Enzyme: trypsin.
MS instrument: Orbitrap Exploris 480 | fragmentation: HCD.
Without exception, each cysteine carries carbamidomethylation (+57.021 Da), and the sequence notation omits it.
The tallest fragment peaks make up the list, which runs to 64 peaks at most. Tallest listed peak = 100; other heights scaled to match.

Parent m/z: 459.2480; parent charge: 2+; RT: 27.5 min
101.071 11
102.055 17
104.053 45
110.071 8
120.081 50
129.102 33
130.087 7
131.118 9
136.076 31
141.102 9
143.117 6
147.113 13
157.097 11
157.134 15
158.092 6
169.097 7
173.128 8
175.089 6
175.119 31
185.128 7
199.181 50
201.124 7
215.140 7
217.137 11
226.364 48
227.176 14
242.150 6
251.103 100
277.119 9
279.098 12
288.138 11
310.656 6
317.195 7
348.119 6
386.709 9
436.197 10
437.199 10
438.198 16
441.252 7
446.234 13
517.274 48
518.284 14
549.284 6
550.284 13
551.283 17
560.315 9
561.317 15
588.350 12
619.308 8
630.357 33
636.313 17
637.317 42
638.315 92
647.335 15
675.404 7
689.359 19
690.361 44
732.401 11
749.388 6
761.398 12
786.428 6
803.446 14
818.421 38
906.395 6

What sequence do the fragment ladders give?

The precursor ion (m/z 459.2480, charge 2+) has a neutral mass of 916.481 Da.

y-ion ladder, read starting at the C-terminus, from H2O plus a proton (19.018):
y1 175.119: +156.101 = R
y3 317.195: +142.076 = maybe A + A
y4 446.234: +129.039 = E
y5 517.274: +71.040 = A
y6 630.357: +113.083 = L/I
y7 761.398: +131.041 = M
y8 818.421: +57.023 = G
From the final y ion to the whole peptide (MH+): 99.07 = V

b-ion ladder, read starting at the N-terminus, from a single proton (1.007):
b? 157.097: +156.090 = a gap (could be R, or G + V, in either order)
b? 288.138: +131.041 = M

Together the steps give VGMLAE[142.076]R, with each open stretch written as its mass. L = Leu or Ile.

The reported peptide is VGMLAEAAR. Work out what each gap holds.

142.076 Da is AA, whose residues add up to 142.074.
Peptide mass: 916.480 Da (calculated).

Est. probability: 0.99
Peak annotations: 102.055 -> imm. E; 104.053 -> imm. M; 129.102 -> a2; 157.097 -> b2; 158.092 -> y1-NH3; 175.119 -> y1; 288.138 -> b3; 317.195 -> y3; 446.234 -> y4; 517.274 -> y5; 630.357 -> y6; 761.398 -> y7; 818.421 -> y8